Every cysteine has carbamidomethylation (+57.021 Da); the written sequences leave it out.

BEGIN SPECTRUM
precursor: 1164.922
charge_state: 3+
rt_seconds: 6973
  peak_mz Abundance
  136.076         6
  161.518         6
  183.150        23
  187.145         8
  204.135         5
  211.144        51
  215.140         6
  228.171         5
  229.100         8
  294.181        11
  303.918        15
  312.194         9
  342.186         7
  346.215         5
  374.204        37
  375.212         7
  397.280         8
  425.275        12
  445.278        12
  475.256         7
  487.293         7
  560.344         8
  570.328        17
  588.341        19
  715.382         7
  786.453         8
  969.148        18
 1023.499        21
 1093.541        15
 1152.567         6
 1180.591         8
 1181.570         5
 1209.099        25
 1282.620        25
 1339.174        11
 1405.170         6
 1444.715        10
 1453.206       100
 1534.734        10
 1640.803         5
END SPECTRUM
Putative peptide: LTPLYPMLFGGGQEWNFRPGTENTPMIAGLGK
Est. probability: 0.90
Modifications: none; Intensity explained: 75%; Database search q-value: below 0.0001; Taxon: Mus musculus; Neutral mass: 3491.744 Da; Order taken from the database: L1-T2, P6-M7, G11-T24, P25-I27, A28-L30, G31-K32
Explained peaks:
136.076 imm Y
183.150 int PL-CO
187.145 a2+
204.135 y2+
211.144 int PL
215.140 b2+
229.100 int PM
294.181 b3-H2O+
312.194 b3+
342.186 int PML
397.280 a4+
425.275 b4+
445.278 y5+
475.256 int TPLY
560.344 a5+
570.328 b5-H2O+
588.341 b5+
715.382 int PLYPML
786.453 y8+
1093.541 y30+++
1180.591 y22++
1209.099 y23++
1282.620 y24++
1339.174 y25++
1444.715 y27-NH3++
1453.206 y27++
1534.734 y28++

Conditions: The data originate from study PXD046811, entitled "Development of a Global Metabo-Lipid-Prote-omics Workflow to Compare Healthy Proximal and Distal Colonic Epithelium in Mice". The sample originates from Mus musculus. Experimental condition: genotype: wild type; health: healthy. enzyme=trypsin. Measured on Q Exactive HF-X (HCD).